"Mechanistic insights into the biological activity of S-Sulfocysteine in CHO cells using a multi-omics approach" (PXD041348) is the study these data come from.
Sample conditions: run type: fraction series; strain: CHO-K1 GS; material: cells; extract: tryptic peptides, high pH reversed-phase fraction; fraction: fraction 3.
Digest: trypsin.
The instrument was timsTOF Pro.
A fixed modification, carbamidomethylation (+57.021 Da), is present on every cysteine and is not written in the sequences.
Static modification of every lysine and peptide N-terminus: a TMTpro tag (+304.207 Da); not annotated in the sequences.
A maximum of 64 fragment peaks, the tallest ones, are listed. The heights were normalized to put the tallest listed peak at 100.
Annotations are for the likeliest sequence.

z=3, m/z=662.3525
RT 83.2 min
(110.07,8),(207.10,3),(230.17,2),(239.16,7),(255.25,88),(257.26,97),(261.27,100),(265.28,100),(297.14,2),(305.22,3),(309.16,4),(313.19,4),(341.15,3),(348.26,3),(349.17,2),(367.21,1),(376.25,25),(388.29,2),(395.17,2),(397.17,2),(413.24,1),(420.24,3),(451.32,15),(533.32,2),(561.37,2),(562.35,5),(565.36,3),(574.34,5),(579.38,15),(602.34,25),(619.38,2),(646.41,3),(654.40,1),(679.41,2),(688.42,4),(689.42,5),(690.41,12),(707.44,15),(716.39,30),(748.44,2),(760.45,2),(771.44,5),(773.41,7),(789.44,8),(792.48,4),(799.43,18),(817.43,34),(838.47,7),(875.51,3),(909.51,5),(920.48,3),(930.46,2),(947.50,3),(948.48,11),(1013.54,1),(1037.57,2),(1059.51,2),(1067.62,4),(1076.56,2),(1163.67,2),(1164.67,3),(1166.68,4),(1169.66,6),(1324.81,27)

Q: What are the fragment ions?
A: y1 +K at 451.32, y2 +Q at 579.38, y3 +Q at 707.44, y4 +M at 838.47, y5 +A at 909.51, y6 +Q at 1037.57, b1 +A at 376.25, b3 +PE at 602.34, b4 +N at 716.39, b5 +T at 817.43, b6 +M at 948.48, y2-H2O at 561.37, y2-NH3 at 562.35, y3-NH3 at 690.41, b5-H2O at 799.43, b6-H2O at 930.46, b7-NH3 at 1059.51, a1 at 348.26, a5 at 789.44, a6 at 920.48, int(PEN) at 341.15, tag ion at 305.22

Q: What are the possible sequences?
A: APENTMQAMQQK, high, 99%